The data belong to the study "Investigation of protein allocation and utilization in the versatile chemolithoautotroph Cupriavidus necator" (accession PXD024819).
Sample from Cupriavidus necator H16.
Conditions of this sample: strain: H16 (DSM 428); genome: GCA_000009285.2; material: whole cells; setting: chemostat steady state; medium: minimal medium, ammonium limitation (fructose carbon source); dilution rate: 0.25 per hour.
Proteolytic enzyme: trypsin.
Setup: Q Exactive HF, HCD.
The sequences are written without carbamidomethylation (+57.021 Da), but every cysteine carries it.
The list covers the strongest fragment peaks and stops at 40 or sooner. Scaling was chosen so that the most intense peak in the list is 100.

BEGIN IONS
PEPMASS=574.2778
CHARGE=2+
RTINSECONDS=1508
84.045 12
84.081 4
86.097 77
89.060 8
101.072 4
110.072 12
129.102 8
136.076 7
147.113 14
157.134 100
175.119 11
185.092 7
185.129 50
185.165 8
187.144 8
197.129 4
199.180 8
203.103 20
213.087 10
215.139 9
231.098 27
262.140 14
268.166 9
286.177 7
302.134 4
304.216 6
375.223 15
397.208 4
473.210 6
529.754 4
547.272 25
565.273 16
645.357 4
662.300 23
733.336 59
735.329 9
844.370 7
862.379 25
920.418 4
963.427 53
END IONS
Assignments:
ion	m/z
y1 +K	147.11
y2 +D	262.14
y3 +L	375.22
y5 +GD	547.27
y6 +D	662.30
y7 +A	733.34
y8 +E	862.38
y9 +T	963.43
b2 +AL	185.13
b3 +T	286.18
y1-H2O	129.10
y8-H2O	844.37
y9-H2O(2+)	473.21
y10-H2O(2+)	529.75
b3-H2O	268.17
b4-H2O	397.21
a2	157.13
prec-H2O(2+)	565.27
internal-LT-CO	187.14
internal-LT-H2O	197.13
internal-TE-CO	203.10
internal-TE-H2O	213.09
internal-LT	215.14
internal-TE	231.10
internal-TEA	302.13
imm(E-H2O)	84.05
imm(K-NH3)	84.08
imm(L/I)	86.10
Leading candidate: ALTEADGDLDK
Reliability: very high
Chemical formula: C47H78N12O21; Error: +0.5 ppm; Backbone bonds with an ion: 8 of 10; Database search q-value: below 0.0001; Protein's organism: Cupriavidus necator; Stretches of unproven order: A1-L2, G7-D8